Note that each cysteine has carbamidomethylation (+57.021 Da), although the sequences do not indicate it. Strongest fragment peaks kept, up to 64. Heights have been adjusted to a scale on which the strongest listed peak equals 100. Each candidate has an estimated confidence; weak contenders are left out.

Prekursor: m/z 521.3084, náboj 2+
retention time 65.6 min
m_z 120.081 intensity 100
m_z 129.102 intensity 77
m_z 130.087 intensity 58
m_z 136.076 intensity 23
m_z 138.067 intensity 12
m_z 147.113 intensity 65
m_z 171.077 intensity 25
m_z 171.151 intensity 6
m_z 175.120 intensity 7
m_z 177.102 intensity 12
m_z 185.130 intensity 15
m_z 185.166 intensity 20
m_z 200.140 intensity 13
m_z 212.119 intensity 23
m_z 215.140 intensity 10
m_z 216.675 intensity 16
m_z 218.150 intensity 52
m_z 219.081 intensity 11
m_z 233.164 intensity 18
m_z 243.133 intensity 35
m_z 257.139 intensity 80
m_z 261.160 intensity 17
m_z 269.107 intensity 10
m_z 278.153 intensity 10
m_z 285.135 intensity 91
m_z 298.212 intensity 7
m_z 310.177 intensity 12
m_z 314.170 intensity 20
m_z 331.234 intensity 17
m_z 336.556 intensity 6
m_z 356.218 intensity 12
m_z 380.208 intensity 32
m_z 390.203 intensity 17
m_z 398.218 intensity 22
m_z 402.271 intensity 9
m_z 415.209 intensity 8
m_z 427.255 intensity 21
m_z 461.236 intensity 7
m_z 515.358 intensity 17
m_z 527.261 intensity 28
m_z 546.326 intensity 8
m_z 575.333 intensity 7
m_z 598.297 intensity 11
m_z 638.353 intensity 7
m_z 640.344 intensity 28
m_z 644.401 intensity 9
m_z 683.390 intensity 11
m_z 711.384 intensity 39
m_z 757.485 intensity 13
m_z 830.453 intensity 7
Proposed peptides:
1) HFIELALAK, probability 0.99
PTMs: none
Calculated monoisotopic mass: 1040.6019 Da
Precursor mass error: +0.4 ppm
Intensity explained: 79%
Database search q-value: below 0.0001
Protein: Orotate phosphoribosyltransferase (pyrE, B4F0W4)
Location: 7-15
Residues the ladder does not order: H1-F2
Annotation: 120.081 is F immonium | 129.102 is y1-H2O | 130.087 is y1-NH3 | 147.113 is y1 | 185.130 is int LA | 200.140 is y2-H2O | 215.140 is int IE-CO | 218.150 is y2 | 233.164 is int FI-CO | 243.133 is int IE | 257.139 is a2 | 261.160 is int FI | 285.135 is b2 | 298.212 is int LAL | 314.170 is int ELA | 331.234 is y3 | 356.218 is int IEL | 380.208 is b3-H2O | 390.203 is int FIE | 398.218 is b3 | 402.271 is y4 | 427.255 is int IELA | 515.358 is y5 | 527.261 is b4 | 640.344 is b5 | 644.401 is y6 | 683.390 is a6 | 711.384 is b6 | 757.485 is y7

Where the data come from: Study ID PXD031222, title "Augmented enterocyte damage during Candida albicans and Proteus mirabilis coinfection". The study's record names Candida albicans and Proteus mirabilis HI4320. The sample: strain: HI4320; medium: KBM cell culture medium; treatment: none (unconditioned medium); time: 5 h. Digestion was done with trypsin. Data acquired on Q Exactive HF.